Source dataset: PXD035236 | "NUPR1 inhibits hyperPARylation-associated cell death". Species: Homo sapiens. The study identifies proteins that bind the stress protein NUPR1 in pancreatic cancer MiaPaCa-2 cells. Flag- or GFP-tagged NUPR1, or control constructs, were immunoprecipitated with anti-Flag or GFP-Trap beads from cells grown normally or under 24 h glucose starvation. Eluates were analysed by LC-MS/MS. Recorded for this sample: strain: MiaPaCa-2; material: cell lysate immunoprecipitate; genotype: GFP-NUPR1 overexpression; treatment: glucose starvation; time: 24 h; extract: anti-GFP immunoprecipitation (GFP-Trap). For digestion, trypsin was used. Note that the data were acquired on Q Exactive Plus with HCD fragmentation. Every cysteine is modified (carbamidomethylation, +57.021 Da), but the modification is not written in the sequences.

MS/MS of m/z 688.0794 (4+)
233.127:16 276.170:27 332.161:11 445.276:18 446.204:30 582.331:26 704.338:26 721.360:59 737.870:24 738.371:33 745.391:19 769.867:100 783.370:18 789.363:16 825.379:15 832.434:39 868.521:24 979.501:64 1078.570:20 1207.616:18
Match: FKPAYNPYTEPSM(+15.99)EVFSYHQGLK
Estimated confidence: probable
Mods: oxidation on M13
Elemental formula: C128H181N29O37S
Calculated monoisotopic mass: 2748.2894 Da
Error: -0.3 ppm
Intensity explained: 88%
Cleavages seen: 10 of 22
Protein: Phenylalanine--tRNA ligase alpha subunit (FARSA, Q9Y285)
Position in protein: 405-427
Precursor neutral mass: 2748.288 Da
Residues whose order the peaks leave open: F1-K2, P3-N6, P7-E10, P11-M13, Q20-K23
Peaks accounted for:
mz,ion
769.867,y13++
979.501,y8
721.360,b6
832.434,y7
738.371,y13-CH4SO++ iso1
446.204,int PAYN
276.170,b2
582.331,y5
704.338,b6-NH3
737.870,y13-CH4SO++
1078.570,y9
745.391,y6
1207.616,y10
445.276,y4
825.379,y21+++
332.161,int PAY